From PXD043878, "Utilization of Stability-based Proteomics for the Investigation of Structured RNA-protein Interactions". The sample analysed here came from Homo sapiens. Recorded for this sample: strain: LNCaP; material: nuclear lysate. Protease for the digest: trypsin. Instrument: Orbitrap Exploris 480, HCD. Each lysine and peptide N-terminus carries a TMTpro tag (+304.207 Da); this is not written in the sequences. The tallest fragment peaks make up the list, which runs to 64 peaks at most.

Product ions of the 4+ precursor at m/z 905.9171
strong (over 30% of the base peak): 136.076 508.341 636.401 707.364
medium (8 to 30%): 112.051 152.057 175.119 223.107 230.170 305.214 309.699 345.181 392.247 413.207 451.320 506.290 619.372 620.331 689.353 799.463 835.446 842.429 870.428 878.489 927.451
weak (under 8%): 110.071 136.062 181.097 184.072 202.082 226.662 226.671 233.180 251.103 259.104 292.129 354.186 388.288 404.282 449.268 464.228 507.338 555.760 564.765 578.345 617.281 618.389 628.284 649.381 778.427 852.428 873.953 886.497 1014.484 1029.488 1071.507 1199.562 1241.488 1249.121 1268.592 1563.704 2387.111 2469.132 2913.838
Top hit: SGGNSYGSGGASYNPGSHGGYGGGSGGGSSYQGK
Conf.: high, 90%
Lower-ranked matches: none found
PTMs: only the fixed ones; Elemental formula: C139[13C]14H224N42[15N]4O56; Theoretical neutral mass: 3619.6445 Da; Precursor mass error: -1.4 ppm; Backbone bonds with an ion: 16 of 33; Protein: Interleukin enhancer-binding factor 3 (ILF3, Q12906); Residues: 816-849
Assignments:
110.07 → immonium H
136.08 → immonium Y
184.07 → int(NS-H2O)
202.08 → int(NS)
223.11 → int(SY-CO)
251.10 → int(SY)
259.10 → int(GNS)
292.13 → int(YQ)
305.21 → cleaved tag
392.25 → b1+
449.27 → b2+
451.32 → y1+
506.29 → b3+
508.34 → y2+
618.39 → y3-H2O+
619.37 → y3-NH3+
620.33 → b4+
636.40 → y3+
689.35 → b5-H2O+
707.36 → b5+
799.46 → y4+
842.43 → a6+
870.43 → b6+
886.50 → y5+
927.45 → b7+
1014.48 → b8+
1029.49 → y20++
1071.51 → b9+
1199.56 → b11+
1268.59 → b12-H2O+
1563.70 → b14+